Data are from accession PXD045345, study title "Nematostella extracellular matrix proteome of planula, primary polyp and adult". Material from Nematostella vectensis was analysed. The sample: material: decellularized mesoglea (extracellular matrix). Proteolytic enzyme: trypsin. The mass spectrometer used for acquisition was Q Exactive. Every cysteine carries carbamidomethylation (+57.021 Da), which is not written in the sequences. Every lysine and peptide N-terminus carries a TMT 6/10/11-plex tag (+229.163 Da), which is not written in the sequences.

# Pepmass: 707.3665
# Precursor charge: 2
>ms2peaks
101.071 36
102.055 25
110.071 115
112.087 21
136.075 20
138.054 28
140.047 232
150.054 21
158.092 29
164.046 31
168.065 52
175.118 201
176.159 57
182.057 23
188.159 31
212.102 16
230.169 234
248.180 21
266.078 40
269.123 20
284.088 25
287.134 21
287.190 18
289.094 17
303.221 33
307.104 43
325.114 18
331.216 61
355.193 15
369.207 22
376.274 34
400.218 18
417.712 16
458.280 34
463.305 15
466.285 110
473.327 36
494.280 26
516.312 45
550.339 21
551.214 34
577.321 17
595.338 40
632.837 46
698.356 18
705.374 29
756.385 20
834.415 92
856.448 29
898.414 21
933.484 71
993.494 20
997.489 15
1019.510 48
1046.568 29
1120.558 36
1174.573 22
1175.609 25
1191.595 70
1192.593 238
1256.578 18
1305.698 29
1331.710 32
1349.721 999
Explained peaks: 230.169 -> tag ion; 175.118 -> y1+; 466.285 -> a2+; 834.415 -> b5-CH4SO+; 933.484 -> b6-CH4SO+; 331.216 -> b1+; 1019.510 -> y8-CH4SO+; 516.312 -> y4+; 101.071 -> Imm-Q; 303.221 -> a1+; 856.448 -> y7-CH4SO+; 1046.568 -> b7-CH4SO+; 705.374 -> b4-CH4SO+; 158.092 -> y1-NH3+; 494.280 -> b2+; 1175.609 -> b8-CH4SO+; 102.055 -> Imm-E; 287.134 -> y2-NH3+; 112.087 -> Imm-R-NH3; 898.414 -> b5+; 756.385 -> y6-NH3+; 136.075 -> Imm-Y; 698.356 -> precursor-H2O++; 400.218 -> y3-NH3+; 997.489 -> b6+
Proposed peptides:
- TYM[+15.9949]QEVLER - 99%
Calculated monoisotopic mass: 1412.7173 Da
Precursor error: +0.8 ppm
Share of listed intensity explained: 33%
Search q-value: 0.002
Source protein: Uncharacterized protein (NEMVEDRAFT_v1g243995, A7SAL8)
Organism: Nematostella vectensis
Order not fixed by the main ion series: M3-E5, L7-E8